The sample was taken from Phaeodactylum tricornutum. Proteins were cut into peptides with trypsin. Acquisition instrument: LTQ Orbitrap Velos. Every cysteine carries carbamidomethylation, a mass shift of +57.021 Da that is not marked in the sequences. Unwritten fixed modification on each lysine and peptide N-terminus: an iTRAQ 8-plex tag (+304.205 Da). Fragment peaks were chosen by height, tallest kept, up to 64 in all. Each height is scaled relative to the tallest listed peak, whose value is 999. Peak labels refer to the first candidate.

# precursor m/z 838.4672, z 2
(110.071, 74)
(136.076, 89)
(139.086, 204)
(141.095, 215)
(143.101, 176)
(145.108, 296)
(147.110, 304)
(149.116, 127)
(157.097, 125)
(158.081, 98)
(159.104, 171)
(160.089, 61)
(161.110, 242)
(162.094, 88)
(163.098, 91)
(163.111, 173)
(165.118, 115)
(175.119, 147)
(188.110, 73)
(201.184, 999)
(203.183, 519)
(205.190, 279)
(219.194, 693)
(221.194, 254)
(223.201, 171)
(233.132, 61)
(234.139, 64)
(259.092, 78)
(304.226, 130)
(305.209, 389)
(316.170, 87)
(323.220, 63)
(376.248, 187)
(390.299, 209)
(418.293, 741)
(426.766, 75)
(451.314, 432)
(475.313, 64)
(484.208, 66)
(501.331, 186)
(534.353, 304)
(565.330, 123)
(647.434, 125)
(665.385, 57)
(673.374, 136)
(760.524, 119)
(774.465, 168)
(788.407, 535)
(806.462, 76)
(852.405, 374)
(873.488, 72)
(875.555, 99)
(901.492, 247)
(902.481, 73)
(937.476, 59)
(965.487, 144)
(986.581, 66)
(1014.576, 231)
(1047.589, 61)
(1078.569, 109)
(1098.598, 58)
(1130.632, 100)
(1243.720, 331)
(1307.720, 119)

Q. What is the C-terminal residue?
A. Lysine, written K.

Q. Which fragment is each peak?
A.
* 451.314 = y1
* 418.293 = b1
* 565.330 = b2
* 852.405 = b5
* 965.487 = b6
* 1078.569 = b7
* 534.353 = y2-CH4SO
* 647.434 = y3-CH4SO
* 760.524 = y4-CH4SO
* 1047.589 = y7-CH4SO
* 501.331 = b2-CH4SO
* 673.374 = b4-CH4SO
* 788.407 = b5-CH4SO
* 901.492 = b6-CH4SO
* 1014.576 = b7-CH4SO
* 390.299 = a1
* 806.462 = precursor-CH4SO(2+)
* 305.209 = intact tag

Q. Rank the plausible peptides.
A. LM(ox)GDDLLM(ox)K
Confidence in the match: high
Other contenders: none

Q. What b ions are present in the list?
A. b1, b2, b5, b6 and b7.

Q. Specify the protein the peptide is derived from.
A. Uncharacterized protein (PTTT1_LOCUS7100, A0A8J9WZK6), residues 46 to 54.